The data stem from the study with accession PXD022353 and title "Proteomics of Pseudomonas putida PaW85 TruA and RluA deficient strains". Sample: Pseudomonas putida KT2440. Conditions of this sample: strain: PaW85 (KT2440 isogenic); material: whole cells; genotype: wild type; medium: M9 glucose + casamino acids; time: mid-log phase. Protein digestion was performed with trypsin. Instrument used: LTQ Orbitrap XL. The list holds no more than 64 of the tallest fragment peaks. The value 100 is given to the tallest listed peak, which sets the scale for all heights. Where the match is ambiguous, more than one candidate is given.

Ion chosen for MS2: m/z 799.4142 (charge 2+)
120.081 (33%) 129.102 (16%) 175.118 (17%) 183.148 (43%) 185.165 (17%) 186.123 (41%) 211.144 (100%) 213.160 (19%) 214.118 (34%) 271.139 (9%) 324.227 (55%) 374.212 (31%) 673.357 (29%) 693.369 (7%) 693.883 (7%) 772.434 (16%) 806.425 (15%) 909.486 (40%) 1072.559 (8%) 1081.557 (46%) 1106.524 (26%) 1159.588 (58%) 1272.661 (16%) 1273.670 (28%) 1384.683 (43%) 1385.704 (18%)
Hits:
- NVGFVFQHYALFR: 90%
Chemical formula: C78H108N20O17 | Calculated mass: 1596.8201 Da | Error: -3.9 ppm | Protein: Sulfate/thiosulfate import ATP-binding protein CysA (cysA, Q88CL2) | Measured neutral mass: 1596.814 Da | Residues whose order the peaks leave open: N1-V2, F4-V5, F6-Q7, H8-F12
What each peak is:
- 120.081: imm F
- 175.118: y1
- 186.123: a2
- 214.118: b2
- 271.139: b3
- 806.425: y6
- 1081.557: y8